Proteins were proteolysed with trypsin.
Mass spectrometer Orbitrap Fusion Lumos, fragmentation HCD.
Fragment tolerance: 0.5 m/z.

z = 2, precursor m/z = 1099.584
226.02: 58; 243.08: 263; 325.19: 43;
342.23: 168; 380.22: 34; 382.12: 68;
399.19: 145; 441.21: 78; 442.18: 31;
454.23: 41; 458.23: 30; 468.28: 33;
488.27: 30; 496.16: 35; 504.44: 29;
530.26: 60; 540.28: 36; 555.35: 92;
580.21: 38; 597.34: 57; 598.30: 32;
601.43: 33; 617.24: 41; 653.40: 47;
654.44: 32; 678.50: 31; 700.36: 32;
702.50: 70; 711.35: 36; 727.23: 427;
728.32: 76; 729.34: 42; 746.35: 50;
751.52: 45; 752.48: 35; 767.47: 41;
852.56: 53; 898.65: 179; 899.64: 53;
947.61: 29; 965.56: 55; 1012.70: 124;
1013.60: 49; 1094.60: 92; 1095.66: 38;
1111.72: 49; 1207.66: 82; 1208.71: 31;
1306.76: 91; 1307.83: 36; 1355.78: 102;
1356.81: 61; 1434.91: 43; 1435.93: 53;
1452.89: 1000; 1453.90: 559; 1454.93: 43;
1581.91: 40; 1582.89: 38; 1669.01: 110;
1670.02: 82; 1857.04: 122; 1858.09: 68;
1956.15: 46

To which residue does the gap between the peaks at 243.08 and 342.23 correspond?
Difference 99.15, in line with valine (V) (residue mass 99.07).

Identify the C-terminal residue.
Lysine, symbol K.

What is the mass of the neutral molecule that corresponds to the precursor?
2197.153 Da, i.e. (m/z − 1.00728) × 2.

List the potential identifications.
1. NQVGMSEPPFVNPVTIELVK (99%)

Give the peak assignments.
488.27,y4
601.43,y5
702.50,y6
898.65,y8
1012.70,y9
1111.72,y10
1355.78,y12
678.50,y12++
1452.89,y13
727.23,y13++
1581.91,y14
1669.01,y15
1857.04,y17
1956.15,y18
243.08,b2
342.23,b3
399.19,b4
530.26,b5
617.24,b6
746.35,b7
1094.60,y10-NH3
1434.91,y13-H2O
1435.93,y13-NH3
226.02,b2-NH3
325.19,b3-NH3
382.12,b4-NH3
899.64,y8 iso1
1013.60,y9 iso1
1095.66,y10-NH3 iso1
1356.81,y12 iso1
1453.90,y13 iso1
1582.89,y14 iso1
1670.02,y15 iso1
1858.09,y17 iso1

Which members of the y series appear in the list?
y4, y5, y6, y8, y9, y10, y12, y13, y14, y15, y17 and y18.